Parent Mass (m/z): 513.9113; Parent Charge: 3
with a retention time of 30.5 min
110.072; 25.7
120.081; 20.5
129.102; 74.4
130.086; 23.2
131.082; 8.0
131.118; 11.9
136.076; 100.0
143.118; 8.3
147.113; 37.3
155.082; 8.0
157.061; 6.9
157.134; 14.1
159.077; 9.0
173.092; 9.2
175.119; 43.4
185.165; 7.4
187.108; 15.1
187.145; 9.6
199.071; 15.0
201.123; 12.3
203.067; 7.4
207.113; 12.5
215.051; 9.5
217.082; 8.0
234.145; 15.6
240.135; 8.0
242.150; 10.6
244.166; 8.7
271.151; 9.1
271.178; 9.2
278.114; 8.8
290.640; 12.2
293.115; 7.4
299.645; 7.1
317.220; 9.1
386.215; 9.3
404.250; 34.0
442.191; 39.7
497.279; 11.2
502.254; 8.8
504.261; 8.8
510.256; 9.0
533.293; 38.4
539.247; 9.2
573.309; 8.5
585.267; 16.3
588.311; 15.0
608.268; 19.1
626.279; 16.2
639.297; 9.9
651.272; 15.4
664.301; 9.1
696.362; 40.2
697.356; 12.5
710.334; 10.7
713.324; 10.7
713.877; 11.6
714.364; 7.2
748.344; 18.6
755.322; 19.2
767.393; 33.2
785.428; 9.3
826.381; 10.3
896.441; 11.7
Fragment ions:
136.076: imm. Y
129.102: y(1)-H2O
696.362: y(6)
442.191: b(4)-H2O
533.293: y(5)
147.113: y(1)
404.250: y(4)
767.393: y(7)
130.086: y(1)-NH3
755.322: b(7)-H2O
626.279: b(6)-H2O
199.071: b(2)-H2O
896.441: y(8)
539.247: b(5)-H2O
173.092: b(3)^2
317.220: y(3)
217.082: b(2)
293.115: YE internal
Best hit: ESKDPSEAYESGIK (0.99)
PTMs: none
Elemental formula: C65H102N16O27
Error: +1.3 ppm
Cleavages seen: 9 of 13
Species: Ectocarpus siliculosus
Neutral mass: 1538.712 Da
Stretches of unproven order: E1-S2, D4-S6, G12-I13

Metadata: Taxon: Ectocarpus siliculosus. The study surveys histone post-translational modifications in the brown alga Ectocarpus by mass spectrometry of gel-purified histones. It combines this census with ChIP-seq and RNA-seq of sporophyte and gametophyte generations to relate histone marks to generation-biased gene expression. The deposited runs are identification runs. Experimental condition: strain: Ec32; material: histones from isolated nuclei; extract: acid-extracted histones, SDS-PAGE gel band, protease digest. Proteins were subjected to digestion with trypsin. Acquisition: HCD on Q Exactive HF-X.